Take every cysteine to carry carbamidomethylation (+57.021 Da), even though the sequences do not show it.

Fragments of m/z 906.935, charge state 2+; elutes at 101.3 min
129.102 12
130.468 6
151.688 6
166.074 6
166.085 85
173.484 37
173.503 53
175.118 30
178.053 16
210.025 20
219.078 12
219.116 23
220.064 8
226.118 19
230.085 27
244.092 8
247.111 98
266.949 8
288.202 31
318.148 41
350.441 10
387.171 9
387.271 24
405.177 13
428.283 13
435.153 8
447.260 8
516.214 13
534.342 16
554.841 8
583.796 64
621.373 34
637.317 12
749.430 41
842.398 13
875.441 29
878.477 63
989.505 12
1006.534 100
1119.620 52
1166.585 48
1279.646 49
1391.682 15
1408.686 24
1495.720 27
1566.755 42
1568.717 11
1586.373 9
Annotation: 1006.534 y8, 247.111 b2, 878.477 y7, 1119.620 y9, 1279.646 y10, 1566.755 y13, 749.430 y6, 318.148 b3, 621.373 y5, 288.202 y2, 175.118 y1, 1495.720 y12, 1408.686 y11, 387.271 y3, 219.116 a2, 534.342 y4, 405.177 b4, 516.214 b5-H2O, 219.078 int M[Oxidation]A, 989.505 y8-NH3, 387.171 b4-H2O, 435.153 int M[Oxidation]ASE, 447.260 int SFVI
Peptide candidates:
#1 VM[Oxidation]ASECIQEQSFVIR 99%
Monoisotopic mass: 1811.8546 Da
Matched intensity: 59%
Bonds covered: 13 of 14
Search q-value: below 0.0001
Order not fixed by the main ion series: V1-M2

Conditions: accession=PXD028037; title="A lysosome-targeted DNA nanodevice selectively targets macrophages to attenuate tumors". The sample analysed here came from Mus musculus. Proteolysis was carried out with trypsin. Peptides were fragmented with HCD and the spectra were recorded on Orbitrap Fusion Lumos.